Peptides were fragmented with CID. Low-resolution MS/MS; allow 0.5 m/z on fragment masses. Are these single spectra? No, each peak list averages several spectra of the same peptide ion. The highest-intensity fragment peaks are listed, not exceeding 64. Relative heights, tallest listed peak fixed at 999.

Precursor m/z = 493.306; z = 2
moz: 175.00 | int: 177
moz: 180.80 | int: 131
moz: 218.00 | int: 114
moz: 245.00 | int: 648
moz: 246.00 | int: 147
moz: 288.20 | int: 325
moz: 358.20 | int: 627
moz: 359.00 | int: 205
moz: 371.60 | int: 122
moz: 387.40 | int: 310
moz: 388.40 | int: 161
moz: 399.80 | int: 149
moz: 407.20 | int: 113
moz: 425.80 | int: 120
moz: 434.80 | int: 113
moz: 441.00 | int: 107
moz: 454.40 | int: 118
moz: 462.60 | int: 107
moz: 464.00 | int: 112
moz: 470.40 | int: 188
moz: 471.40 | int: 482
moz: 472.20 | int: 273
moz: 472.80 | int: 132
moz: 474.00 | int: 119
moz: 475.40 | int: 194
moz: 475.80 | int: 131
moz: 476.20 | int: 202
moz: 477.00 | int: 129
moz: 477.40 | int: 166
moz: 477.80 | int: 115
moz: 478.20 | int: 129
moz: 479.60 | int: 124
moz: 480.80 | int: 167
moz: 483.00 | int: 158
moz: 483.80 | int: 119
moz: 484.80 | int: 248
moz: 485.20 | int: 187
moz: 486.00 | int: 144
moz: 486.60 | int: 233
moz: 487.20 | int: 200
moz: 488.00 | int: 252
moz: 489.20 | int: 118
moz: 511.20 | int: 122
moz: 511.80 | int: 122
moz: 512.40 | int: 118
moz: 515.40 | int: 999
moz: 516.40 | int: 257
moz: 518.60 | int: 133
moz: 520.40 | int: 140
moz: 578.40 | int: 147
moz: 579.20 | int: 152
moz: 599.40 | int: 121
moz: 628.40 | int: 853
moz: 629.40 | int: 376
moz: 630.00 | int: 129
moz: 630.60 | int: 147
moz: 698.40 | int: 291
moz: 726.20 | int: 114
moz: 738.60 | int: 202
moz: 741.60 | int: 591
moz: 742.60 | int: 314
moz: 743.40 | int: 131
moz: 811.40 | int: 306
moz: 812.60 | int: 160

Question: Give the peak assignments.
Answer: 175.00: y1; 245.00: b2; 288.20: y2; 358.20: b3; 387.40: y3; 471.40: b4; 515.40: y4; 516.40: y4 isotope; 599.40: b5; 628.40: y5; 629.40: y5 isotope; 698.40: b6; 741.60: y6; 742.60: y6 isotope; 811.40: b7; 812.60: b7 isotope

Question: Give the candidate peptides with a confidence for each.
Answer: DELLKVLR (near certain, 99%)

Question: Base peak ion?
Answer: The peak at m/z 515.40 is y4: the last 4 residues (KVLR), charge 1+.

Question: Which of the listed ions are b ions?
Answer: b2, b3, b4, b5, b6 and b7.

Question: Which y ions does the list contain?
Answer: y1, y2, y3, y4, y5 and y6.

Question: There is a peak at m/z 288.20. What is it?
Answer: It is y2 at m/z 288.20: the last 2 residues (LR), charge 1+.